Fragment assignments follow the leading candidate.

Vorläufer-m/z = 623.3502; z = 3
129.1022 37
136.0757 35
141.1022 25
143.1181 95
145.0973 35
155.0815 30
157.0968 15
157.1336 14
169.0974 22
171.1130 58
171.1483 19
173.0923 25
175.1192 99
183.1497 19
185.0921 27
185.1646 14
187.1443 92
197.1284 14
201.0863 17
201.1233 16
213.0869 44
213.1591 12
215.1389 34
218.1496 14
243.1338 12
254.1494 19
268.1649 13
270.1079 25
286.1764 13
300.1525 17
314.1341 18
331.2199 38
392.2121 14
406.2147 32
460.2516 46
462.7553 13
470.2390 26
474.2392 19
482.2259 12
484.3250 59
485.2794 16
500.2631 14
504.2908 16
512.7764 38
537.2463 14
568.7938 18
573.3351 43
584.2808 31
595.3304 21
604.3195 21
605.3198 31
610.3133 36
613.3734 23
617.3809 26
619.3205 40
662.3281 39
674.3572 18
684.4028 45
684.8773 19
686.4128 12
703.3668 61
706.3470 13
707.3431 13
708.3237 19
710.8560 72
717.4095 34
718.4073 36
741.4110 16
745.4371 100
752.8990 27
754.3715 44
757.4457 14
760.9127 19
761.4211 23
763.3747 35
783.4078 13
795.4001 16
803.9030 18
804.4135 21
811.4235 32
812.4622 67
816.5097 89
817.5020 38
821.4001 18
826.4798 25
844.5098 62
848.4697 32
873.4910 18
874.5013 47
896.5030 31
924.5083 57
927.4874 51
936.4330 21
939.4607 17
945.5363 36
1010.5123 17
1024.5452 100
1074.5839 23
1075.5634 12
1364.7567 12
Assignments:
175.1192	y1
484.3250	y4
613.3734	y5
684.4028	y6
812.4622	y8
927.4874	y9
1024.5452	y10
512.7764	y10++
1364.7567	y13
504.2908	b4
617.3809	b5
745.4371	b6
844.5098	b7
816.5097	a7
270.1079	PDG internal
Sequence: VRFTLQVPDGAAEPVIR
Estimated probability: 99%
Modified residues: none
Theoretical neutral mass: 1867.0316 Da
Protein match: Leucine--tRNA ligase (leuS, Q0RCJ1)
Precursor neutral mass: 1867.029 Da

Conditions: The origin of the sample is Frankia alni ACN14a. The digestion used trypsin. Instrument for these spectra: Q Exactive.